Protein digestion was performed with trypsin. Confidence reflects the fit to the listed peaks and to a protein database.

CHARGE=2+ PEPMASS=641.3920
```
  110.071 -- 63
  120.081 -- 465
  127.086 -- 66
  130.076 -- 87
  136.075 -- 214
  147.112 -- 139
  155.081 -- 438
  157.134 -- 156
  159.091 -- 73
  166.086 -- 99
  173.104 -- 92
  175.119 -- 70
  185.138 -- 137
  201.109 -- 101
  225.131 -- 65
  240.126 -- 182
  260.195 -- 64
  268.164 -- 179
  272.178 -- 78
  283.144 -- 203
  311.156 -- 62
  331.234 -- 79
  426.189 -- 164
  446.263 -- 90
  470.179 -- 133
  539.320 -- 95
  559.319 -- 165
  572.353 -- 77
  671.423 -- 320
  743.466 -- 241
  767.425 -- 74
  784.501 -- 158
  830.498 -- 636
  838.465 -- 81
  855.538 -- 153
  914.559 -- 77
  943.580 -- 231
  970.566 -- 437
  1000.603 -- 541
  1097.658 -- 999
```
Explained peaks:
- y1, 147.112
- y2, 260.195
- y3, 331.234
- y4, 446.263
- y7, 743.466
- y8, 830.498
- y9, 943.580
- y10, 1000.603
- y11, 1097.658
- b6, 539.320
- a2, 157.134
- int PG-CO, 127.086
- int PG, 155.081
- int PGL, 268.164
Possible peptides:
* LAPGLSAIIDALK (confidence 99%)
Modifications: none; Monoisotopic mass: 1280.7704 Da; Share of listed intensity explained: 51%; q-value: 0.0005; Precursor neutral mass: 1280.769 Da; Termini: one end was not made by the enzyme; Stretches of unproven order: L1-A2, A7-I9